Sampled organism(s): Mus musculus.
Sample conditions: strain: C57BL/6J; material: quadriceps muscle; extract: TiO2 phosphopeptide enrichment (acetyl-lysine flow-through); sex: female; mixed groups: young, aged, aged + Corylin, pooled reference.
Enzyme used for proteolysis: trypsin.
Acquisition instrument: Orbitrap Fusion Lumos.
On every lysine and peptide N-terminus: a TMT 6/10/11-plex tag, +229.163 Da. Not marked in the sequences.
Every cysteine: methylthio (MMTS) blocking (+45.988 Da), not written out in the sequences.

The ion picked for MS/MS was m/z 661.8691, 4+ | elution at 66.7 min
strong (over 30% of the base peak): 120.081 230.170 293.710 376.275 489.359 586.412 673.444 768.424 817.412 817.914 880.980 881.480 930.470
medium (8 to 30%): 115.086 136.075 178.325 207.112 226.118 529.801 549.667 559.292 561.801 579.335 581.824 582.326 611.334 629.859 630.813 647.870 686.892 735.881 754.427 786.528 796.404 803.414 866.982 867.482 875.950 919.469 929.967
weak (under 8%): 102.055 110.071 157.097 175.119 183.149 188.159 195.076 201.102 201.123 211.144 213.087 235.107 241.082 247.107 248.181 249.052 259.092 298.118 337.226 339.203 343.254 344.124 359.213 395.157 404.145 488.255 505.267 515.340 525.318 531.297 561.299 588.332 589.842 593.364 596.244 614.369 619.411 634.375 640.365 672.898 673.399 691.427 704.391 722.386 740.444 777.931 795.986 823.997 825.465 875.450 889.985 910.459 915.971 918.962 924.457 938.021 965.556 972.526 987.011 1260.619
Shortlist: {"EEAPAS[Phospho]PLRPLYPQISPLK": "99%"}
Mods: phosphorylation on S6
Elemental formula: C113[13C]8H197N26[15N]2O35P
Precursor mass error: +1.1 ppm
Cleavages seen: 11 of 18
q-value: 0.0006
Protein match: Forkhead box protein K1 (Foxk1, P42128)
Protein's organism: Mus musculus
Observed mass: 2643.447 Da
Explained peaks:
376.275  y1
489.359  y2
586.412  y3
293.710  y3++
673.444  y4
337.226  y4++
786.528  y5
359.213  b1
488.255  b2
559.292  b3
1260.619  b9
630.813  b9++
735.881  b11++
817.412  b12++
929.967  b14++
796.404  b6-H3PO4
581.824  b9-H3PO4++
686.892  b11-H3PO4++
768.424  b12-H3PO4++
880.980  b14-H3PO4++
531.297  a3
183.149  internal-PL-CO
201.123  internal-IS
211.144  internal-PL
226.118  internal-PQ
339.203  internal-PQI
740.444  internal-PLRPLY
102.055  imm(E)
136.075  imm(Y)
230.170  whole tag
582.326  b9-H3PO4++ M+1
817.914  b12++ M+1
881.480  b14-H3PO4++ M+1
930.470  b14++ M+1